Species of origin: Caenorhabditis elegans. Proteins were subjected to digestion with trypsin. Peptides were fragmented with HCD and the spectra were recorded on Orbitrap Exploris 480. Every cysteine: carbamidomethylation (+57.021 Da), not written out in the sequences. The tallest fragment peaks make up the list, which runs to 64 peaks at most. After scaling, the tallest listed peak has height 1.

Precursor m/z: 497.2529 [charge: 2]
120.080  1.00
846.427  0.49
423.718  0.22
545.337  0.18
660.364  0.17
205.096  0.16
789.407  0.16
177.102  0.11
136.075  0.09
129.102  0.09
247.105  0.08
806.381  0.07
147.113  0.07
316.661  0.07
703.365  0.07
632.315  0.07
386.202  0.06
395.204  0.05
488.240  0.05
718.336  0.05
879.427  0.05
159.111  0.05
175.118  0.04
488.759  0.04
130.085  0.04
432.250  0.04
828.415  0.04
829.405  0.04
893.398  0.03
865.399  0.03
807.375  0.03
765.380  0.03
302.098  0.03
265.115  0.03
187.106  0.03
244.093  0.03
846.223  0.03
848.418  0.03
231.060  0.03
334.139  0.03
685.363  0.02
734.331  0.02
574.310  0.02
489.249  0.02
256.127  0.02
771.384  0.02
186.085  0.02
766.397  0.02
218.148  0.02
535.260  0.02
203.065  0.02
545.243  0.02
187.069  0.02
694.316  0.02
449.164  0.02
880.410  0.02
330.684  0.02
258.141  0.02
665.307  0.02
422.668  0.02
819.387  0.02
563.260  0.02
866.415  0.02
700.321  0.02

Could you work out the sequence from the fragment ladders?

The precursor is at m/z 497.2529, its charge is 2+, and its neutral mass is 992.491 Da.

Reading the y ions from the C-terminus, with water plus a proton (19.018) as the start:
y1 147.113: +128.095 = K
y3 432.250: +285.137 = perhaps E + R, or V + W (order unknown)
y4 545.337: +113.087 = L/I
y5 660.364: +115.027 = D
y6 789.407: +129.043 = E
y7 846.427: +57.020 = G
Subtracting the last y ion from MH+: 147.07 = F

Take a proton (1.007) as the start and read the b series from the N-terminus:
b2 205.096: +204.089 = perhaps F + G (order unknown)
b3 334.139: +129.043 = E
b4 449.164: +115.025 = D

Sequence with mass gaps: FGEDL{285.137}K. Leu and Ile weigh the same, so both are written L.

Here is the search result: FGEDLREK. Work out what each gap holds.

- RE: calculated 285.144, observed 285.137
The whole peptide comes to 992.493 Da, against 992.491 measured.

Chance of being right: 99%
Assigned peaks: [(120.080, "immonium F"), (129.102, "y1-H2O"), (130.085, "y1-NH3"), (147.113, "y1"), (177.102, "a2"), (187.069, "int GE"), (205.096, "b2"), (258.141, "y2-H2O"), (302.098, "int GED"), (330.684, "y5 2+"), (334.139, "b3"), (386.202, "y6-H2O 2+"), (395.204, "y6 2+"), (423.718, "y7 2+"), (432.250, "y3"), (449.164, "b4"), (488.240, "precursor-H2O 2+"), (545.337, "y4"), (660.364, "y5"), (789.407, "y6"), (828.415, "y7-H2O"), (829.405, "y7-NH3"), (846.427, "y7")]